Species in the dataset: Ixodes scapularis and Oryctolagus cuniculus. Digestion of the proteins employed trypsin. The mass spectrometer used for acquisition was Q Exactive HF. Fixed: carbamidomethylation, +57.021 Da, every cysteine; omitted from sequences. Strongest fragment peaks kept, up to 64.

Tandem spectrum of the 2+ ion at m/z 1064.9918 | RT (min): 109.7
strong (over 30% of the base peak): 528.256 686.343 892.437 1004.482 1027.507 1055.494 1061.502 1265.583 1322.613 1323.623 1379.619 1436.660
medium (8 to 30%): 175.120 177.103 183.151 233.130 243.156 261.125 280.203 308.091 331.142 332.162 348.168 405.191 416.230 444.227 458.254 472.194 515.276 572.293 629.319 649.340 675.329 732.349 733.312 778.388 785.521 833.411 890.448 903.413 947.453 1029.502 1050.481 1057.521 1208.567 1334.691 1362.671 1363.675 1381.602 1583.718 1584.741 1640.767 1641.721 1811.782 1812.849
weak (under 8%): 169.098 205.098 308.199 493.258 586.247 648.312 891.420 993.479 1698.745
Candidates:
  GKGGCGGPNGGGSGGDPWASLQR, probability 25%
  QFRAEMEDLMSSKDDVGK(carb), probability 15%
Observed mass: 2127.969 Da
Assignments (best match):
169.098: b2-NH3
175.120: y1
1029.502: y9
1811.782: y19-H2O